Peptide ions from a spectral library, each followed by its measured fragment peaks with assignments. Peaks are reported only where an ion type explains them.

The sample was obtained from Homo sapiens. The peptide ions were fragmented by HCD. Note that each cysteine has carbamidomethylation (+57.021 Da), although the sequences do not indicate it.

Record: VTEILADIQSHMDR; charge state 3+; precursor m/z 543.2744
(157.133, 6) internal LA-CO;(173.128, 69) a2;(175.118, 27) y1;(183.112, 50) b2-H2O;(185.128, 5) internal LA;
(199.179, 20) internal IL-CO;(201.123, 54) b2;(203.102, 21) internal TE-CO;(213.087, 6) internal TE-H2O;(215.138, 45) internal EI-CO;
(225.123, 5) internal EI-H2O;(227.174, 19) internal IL;(231.097, 35) internal TE;(242.149, 5) internal IQ;(243.132, 30) internal EI;
(290.144, 5) y2;(300.155, 39) internal LAD;(312.154, 54) b3-H2O;(326.169, 4) internal TEI-H2O;(330.165, 23) b3;
(338.206, 14) internal EIL-H2O;(344.180, 31) internal TEI;(356.216, 5) internal EIL;(378.164, 4) y6-H2O 2+;(378.655, 5) y6-NH3 2+;
(413.238, 15) internal ILAD;(421.185, 19) y3;(443.247, 6) b4;(443.713, 28) y7 2+;(501.226, 43) y8 2+;
(528.236, 4) y9-NH3 2+;(536.744, 96) y9 2+;(558.241, 24) y4;(584.779, 6) y10-NH3 2+;(593.286, 100) y10 2+;
(645.273, 80) y5;(649.828, 38) y11 2+;(705.343, 16) y12-H2O 2+;(714.350, 30) y12 2+;(756.309, 6) y6-NH3;
(764.879, 6) y13 2+;(773.331, 70) y6;(886.414, 32) y7;(1001.442, 69) y8;(1072.481, 76) y9;
(1185.562, 37) y10
How sure: firm

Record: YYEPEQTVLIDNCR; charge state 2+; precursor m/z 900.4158
(101.071, 4) imm. Q;(102.055, 2) imm. E;(136.075, 47) imm. Y;(175.118, 8) y1;(199.107, 7) internal EP-CO;
(201.123, 2) internal TV;(209.092, 5) internal EP-H2O;(227.102, 20) internal EP;(240.096, 2) internal EQ-H2O;(258.107, 6) internal EQ;
(293.113, 10) internal YE;(299.138, 100) a2;(327.133, 54) b2;(335.147, 2) y2;(355.160, 36) internal PEQ;
(449.192, 30) y3;(456.174, 9) b3;(456.211, 6) internal PEQT;(550.778, 3) y9-H2O 2+;(555.275, 8) internal PEQTV;
(564.218, 48) y4;(663.825, 14) y11-H2O 2+;(668.356, 7) internal PEQTVL;(672.830, 46) y11 2+;(677.302, 44) y5;
(737.348, 2) y12 2+;(773.364, 2) y6-NH3;(790.385, 80) y6;(889.454, 35) y7;(990.502, 41) y8;
(1101.527, 5) y9-NH3;(1118.565, 18) y9;(1247.605, 9) y10;(1327.624, 2) y11-NH3;(1344.655, 73) y11;
(1473.707, 10) y12
How sure: firm

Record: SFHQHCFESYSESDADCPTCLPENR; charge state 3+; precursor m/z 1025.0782
(272.135, 2) y2-NH3;(289.162, 19) y2;(341.127, 5) internal CPT-H2O;(359.137, 5) internal CPT;(372.167, 3) b3;
(418.202, 5) y3;(493.741, 16) y8 2+;(498.231, 7) y4-NH3;(500.226, 5) b4;(515.257, 100) y4;
(537.217, 6) b8 2+;(571.725, 7) b9-H2O 2+;(573.754, 7) y9 2+;(580.729, 8) b9 2+;(628.341, 22) y5;
(637.279, 6) b5;(653.256, 5) b10-H2O 2+;(662.258, 3) b10 2+;(696.772, 7) b11-H2O 2+;(697.275, 7) b11-NH3 2+;
(705.775, 3) b11 2+;(706.274, 4) b11 2+ M+1;(761.294, 4) b12-H2O 2+;(770.298, 3) b12 2+;(788.370, 16) y6;
(797.314, 5) b6;(813.821, 5) b13 2+;(871.328, 11) b14 2+;(871.835, 14) b14 2+ M+1;(889.419, 10) y7;
(906.852, 9) b15 2+;(944.377, 8) b7;(955.854, 3) b16-NH3 2+;(964.369, 12) b16 2+;(986.470, 84) y8;
(1044.377, 9) b17 2+;(1073.427, 18) b8;(1134.917, 5) b19-NH3 2+;(1146.507, 24) y9;(1160.456, 6) b9;
(1214.436, 6) b20-H2O 2+;(1261.529, 18) y10;(1305.512, 6) b10-H2O;(1306.485, 8) b10-NH3;(1323.518, 7) b10;
(1324.519, 7) b10 M+1;(1447.587, 7) y12;(1534.626, 10) y13;(1539.585, 6) b12;(1927.716, 7) b16
How sure: firm